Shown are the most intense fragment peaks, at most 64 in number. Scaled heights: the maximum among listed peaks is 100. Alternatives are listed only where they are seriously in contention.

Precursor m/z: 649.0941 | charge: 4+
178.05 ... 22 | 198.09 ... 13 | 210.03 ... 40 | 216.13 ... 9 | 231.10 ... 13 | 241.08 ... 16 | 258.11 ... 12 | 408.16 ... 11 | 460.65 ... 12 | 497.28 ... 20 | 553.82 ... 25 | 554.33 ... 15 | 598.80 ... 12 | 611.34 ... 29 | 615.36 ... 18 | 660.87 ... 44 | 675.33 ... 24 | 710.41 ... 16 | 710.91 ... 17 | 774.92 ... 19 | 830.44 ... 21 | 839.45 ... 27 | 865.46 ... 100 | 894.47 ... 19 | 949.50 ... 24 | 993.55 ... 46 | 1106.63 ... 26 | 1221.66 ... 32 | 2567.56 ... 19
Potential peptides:
  SKTTEQLQEEVVDLKGELFMLR | 90%
Explained intensity: 71%
Backbone bonds with an ion: 10 of 21
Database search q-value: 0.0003
Residues whose order the peaks leave open: S1-K2, T3-Q6, L7-Q8, G16-R22
Fragment ions:
216.13	b2
231.10	TE internal
258.11	EQ internal
497.28	y8²⁺
553.82	y9²⁺
611.34	y10²⁺
660.87	y11²⁺
675.33	b6
710.41	y12²⁺
710.91	y12²⁺ 13C
774.92	y13²⁺
830.44	y14-H2O²⁺
839.45	y14²⁺
865.46	y7
894.47	y15-H2O²⁺
993.55	y8
1106.63	y9
1221.66	y10

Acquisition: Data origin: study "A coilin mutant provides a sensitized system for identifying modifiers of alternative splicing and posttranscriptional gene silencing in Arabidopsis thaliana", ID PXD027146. The sample derives from Arabidopsis thaliana. Sample conditions: strain: Col-0; material: seedlings; time: 2 weeks old. The digesting enzyme was trypsin. How were the spectra acquired? On Q Exactive, using HCD.